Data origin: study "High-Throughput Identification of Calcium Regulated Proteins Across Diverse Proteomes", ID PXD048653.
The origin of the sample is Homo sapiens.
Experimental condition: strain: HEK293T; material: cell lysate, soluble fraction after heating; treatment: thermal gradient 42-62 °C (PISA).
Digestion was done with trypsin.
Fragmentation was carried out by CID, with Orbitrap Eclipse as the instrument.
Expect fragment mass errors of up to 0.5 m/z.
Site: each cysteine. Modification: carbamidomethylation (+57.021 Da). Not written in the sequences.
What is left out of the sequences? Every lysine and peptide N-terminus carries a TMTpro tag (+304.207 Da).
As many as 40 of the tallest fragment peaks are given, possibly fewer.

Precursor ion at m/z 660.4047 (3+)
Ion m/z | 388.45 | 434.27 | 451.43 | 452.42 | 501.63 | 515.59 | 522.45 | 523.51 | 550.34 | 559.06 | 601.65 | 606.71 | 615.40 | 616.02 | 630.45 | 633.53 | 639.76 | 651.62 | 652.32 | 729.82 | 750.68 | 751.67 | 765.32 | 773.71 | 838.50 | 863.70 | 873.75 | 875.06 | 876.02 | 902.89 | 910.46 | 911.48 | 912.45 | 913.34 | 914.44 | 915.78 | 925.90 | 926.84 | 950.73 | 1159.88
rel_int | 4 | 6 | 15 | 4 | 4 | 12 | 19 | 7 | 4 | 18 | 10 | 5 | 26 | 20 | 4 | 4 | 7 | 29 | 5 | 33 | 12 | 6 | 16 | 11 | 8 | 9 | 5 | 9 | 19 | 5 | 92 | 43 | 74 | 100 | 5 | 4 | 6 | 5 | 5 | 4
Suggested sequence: EKYSLVEAK - secure, 99%
Modifications: only the fixed ones
Formula: C72[13C]21H154N14[15N]6O25
Monoisotopic mass: 1978.1921 Da
Bond coverage: 7 of 8
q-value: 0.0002
From protein: Desmoplakin (DSP, P15924)
Position in protein: 2027-2035
Marked peaks:
  451.43 y(1)
  452.42 y(1) iso1
  515.59 b(3)^2
  522.45 y(2)
  523.51 y(2) iso1
  559.06 b(4)^2
  615.40 b(5)^2
  633.53 y(3)-H2O
  651.62 y(3)
  729.82 b(7)^2
  750.68 y(4)
  751.67 y(4) iso1
  773.71 y(8)^2
  863.70 y(5)
  950.73 y(6)